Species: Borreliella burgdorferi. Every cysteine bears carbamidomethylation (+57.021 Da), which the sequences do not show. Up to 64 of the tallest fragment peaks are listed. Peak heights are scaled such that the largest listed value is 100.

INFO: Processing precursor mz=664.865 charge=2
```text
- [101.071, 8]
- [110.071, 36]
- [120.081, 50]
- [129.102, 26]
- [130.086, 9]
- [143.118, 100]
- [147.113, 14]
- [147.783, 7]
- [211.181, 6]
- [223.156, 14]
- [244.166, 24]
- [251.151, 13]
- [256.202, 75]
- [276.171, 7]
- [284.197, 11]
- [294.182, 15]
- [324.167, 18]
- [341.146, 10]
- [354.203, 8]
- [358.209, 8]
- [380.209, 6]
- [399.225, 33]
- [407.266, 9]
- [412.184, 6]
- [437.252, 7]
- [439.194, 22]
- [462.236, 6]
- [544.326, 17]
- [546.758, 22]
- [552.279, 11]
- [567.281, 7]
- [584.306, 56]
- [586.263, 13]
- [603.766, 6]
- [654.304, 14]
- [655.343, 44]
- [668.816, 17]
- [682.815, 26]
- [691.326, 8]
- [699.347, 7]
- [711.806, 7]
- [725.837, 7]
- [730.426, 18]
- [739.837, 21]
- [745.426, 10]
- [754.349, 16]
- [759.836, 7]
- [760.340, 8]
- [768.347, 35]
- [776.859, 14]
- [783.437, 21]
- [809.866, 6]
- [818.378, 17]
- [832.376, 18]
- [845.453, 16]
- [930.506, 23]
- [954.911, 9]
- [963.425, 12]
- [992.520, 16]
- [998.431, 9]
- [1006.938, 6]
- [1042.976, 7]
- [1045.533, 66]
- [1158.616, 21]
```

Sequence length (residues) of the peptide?
Number of residues: 10.

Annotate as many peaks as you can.
Imm-F 120.081, y1-H2O 129.102, y1-NH3 130.086, y1 147.113, a2 256.202, y2-H2O 276.171, b2 284.197, y2 294.182, b3 399.225, y5 655.343, y6 783.437, y7 930.506, y8 1045.533

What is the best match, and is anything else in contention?
[Acetyl]-IKN[Deamidated]FKN[Deamidated]FVFK, 99%